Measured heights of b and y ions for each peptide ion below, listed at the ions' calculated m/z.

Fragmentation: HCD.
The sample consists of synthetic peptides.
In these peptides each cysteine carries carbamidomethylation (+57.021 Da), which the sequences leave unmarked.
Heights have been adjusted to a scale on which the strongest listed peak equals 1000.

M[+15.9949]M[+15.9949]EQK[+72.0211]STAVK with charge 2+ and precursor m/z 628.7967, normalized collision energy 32
147.1128;911 = y1
246.1812;496 = y2
295.0781;809 = b2
317.2183;245 = y3
376.6513;189 = b5 2+
418.2660;221 = y4
424.1207;223 = b3
481.7613;17 = y8 2+
505.2980;713 = y5
552.1793;145 = b4
555.2790;67 = y9 2+
705.4141;665 = y6
752.2953;165 = b5
833.4727;708 = y7
962.5153;1000 = y8
1011.4122;72 = b8
1109.5507;133 = y9
1110.4806;9 = b9

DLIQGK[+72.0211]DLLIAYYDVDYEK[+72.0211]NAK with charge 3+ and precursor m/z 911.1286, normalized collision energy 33
147.1128;153 = y1
218.1499;109 = y2
229.1183;903 = b2
332.1928;443 = y3
342.2024;390 = b3
412.7111;37 = y6 2+
470.2245;32 = y7 2+
470.2609;104 = b4
478.2584;60 = b8 2+
527.2824;131 = b5
532.3090;506 = y4
534.8004;61 = b9 2+
661.3515;391 = y5
727.3985;268 = b6
824.4149;820 = y6
842.4254;331 = b7
939.4418;1000 = y7
955.5095;658 = b8
1038.5103;530 = y8
1068.5935;519 = b9
1153.5371;858 = y9
1181.6776;93 = b10
1252.7147;98 = b11
1316.6005;539 = y10
1479.6638;303 = y11
1550.7009;255 = y12
1663.7850;80 = y13

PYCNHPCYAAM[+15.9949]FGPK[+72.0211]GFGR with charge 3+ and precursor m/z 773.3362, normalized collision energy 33
175.1190;108 = y1
232.1404;98 = y2
261.1234;134 = b2
367.2032;283 = y6 2+
379.2088;49 = y3
395.7140;140 = y7 2+
436.2303;387 = y4
469.2481;52 = y8 2+
636.3464;142 = y5
733.3992;718 = y6
790.4206;1000 = y7
937.4890;697 = y8
1084.5244;95 = y9
1155.5615;96 = y10
1226.5986;54 = y11
1389.6620;32 = y12

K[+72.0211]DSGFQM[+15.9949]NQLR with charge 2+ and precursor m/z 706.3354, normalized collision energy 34
175.1190;1000 = y1
288.2030;92 = y2
316.1503;111 = b2
530.3045;97 = y4
677.3399;145 = y5
805.3985;116 = y6

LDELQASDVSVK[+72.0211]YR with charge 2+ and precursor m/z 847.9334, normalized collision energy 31
175.1190;171 = y1
229.1183;705 = b2
338.1823;136 = y2
358.1609;1000 = b3
471.2449;189 = b4
538.2984;256 = y3
599.3035;72 = b5
612.8146;8 = y10 2+
637.3668;94 = y4
669.3566;4 = y11 2+
670.3406;54 = b6
679.3459;2 = b12 2+
724.3988;368 = y5
757.3727;2 = b7
760.8776;3 = b13 2+
823.4672;324 = y6
872.3996;29 = b8
938.4942;257 = y7
971.4680;6 = b9
1025.5262;858 = y8
1096.5634;949 = y9
1157.5685;2 = b11
1224.6219;498 = y10
1337.7059;99 = y11
1466.7485;24 = y12
1581.7755;9 = y13

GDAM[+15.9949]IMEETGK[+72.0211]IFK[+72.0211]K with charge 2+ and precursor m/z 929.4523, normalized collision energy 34
147.1128;458 = y1
173.0557;99 = b2
244.0928;1000 = b3
347.2289;546 = y2
391.1282;808 = b4
494.2973;609 = y3
504.2122;255 = b5
607.3813;336 = y4
635.2527;80 = b6
864.5189;271 = y6
965.5666;288 = y7
1094.6093;238 = y8
1223.6519;587 = y9
1354.6923;725 = y10
1467.7764;315 = y11

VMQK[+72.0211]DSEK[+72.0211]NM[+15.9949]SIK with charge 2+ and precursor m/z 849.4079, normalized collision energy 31
147.1128;313 = y1
231.1162;514 = b2
347.2289;348 = y3
359.1747;495 = b3
381.1786;26 = b6 2+
494.2643;137 = y4
559.2908;216 = b4
608.3073;290 = y5
670.3241;73 = y10 2+
674.3178;104 = b5
734.3534;46 = y11 2+
761.3498;16 = b6
799.8737;31 = y12 2+
808.4233;330 = y6
890.3924;12 = b7
937.4659;247 = y7
1024.4979;335 = y8
1139.5249;1000 = y9
1339.6410;331 = y10
1467.6996;52 = y11

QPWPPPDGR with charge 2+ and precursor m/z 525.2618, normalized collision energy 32
175.1190;413 = y1
222.6137;17 = y4 2+
226.1186;101 = b2
232.1404;780 = y2
271.1401;126 = y5 2+
319.6665;847 = y6 2+
347.1674;90 = y3
412.1979;183 = b3
412.7061;62 = y7 2+
444.2201;196 = y4
461.2325;181 = y8 2+
541.2729;728 = y5
606.3035;21 = b5
638.3256;1000 = y6
703.3562;30 = b6
818.3832;13 = b7
824.4050;722 = y7
875.4046;13 = b8

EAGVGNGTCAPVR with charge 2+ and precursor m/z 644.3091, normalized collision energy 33
175.1190;210 = y1
201.0870;133 = b2
258.1085;412 = b3
274.1874;29 = y2
357.1768;51 = b4
371.2401;348 = y3
414.1983;9 = b5
442.2773;180 = y4
528.2413;10 = b6
602.3079;307 = y5
703.3556;170 = y6
760.3770;1000 = y7

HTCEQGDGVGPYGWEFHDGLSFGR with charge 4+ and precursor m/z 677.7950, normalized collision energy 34
175.1190;618 = y1
232.1404;78 = y2
239.1139;162 = b2
328.6265;90 = b5 2+
379.2088;74 = y3
399.1445;101 = b3
414.6507;54 = b7 2+
443.1614;68 = b8 2+
444.7198;172 = y8 2+
466.2408;275 = y4
518.2540;160 = y9 2+
528.1871;288 = b4
556.5916;180 = y14 3+
582.7753;92 = y10 2+
636.3464;673 = y6
656.2457;214 = b5
675.8149;169 = y11 2+
704.3256;765 = y12 2+
713.2672;125 = b6
751.3734;635 = y7
785.8573;455 = y13 2+
828.2941;160 = b7
834.3837;439 = y14 2+
862.8944;579 = y15 2+
885.3156;1000 = b8
888.4323;494 = y8
984.3840;225 = b9
1035.5006;515 = y9
1041.4054;111 = b10
1164.5432;398 = y10
1350.6226;145 = y11
1407.6440;207 = y12

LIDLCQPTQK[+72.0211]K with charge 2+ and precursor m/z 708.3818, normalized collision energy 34
147.1128;220 = y1
227.1754;260 = b2
342.2024;708 = b3
347.2289;292 = y2
475.2875;79 = y3
576.3351;92 = y4
673.3879;1000 = y5
801.4465;72 = y6

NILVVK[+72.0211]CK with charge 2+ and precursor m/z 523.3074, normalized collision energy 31
147.1128;388 = y1
228.1343;706 = b2
341.2183;1000 = b3
440.2867;173 = b4
539.3552;29 = b5

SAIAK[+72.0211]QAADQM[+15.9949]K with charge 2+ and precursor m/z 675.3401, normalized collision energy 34
147.1128;291 = y1
159.0764;232 = b2
272.1605;1000 = b3
294.1482;218 = y2
343.1976;288 = b4
407.2269;216 = b8 2+
422.2068;137 = y3
464.7404;79 = b9 2+
504.2449;59 = y8 2+
528.7697;466 = b10 2+
537.2337;275 = y4
543.3137;102 = b5
608.2708;323 = y5
679.3079;529 = y6
742.4094;71 = b7
807.3665;397 = y7
928.4734;263 = b9
1007.4826;386 = y8
1056.5320;214 = b10
1078.5198;433 = y9

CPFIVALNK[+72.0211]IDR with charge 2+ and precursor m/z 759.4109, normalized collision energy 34
175.1190;255 = y1
290.1459;35 = y2
403.2299;24 = y3
405.1591;16 = b3
603.3461;34 = y4
679.3956;10 = y11 2+
717.3890;121 = y5
830.4730;245 = y6
901.5101;645 = y7
1000.5786;1000 = y8
1113.6626;403 = y9
1260.7311;294 = y10
1357.7838;32 = y11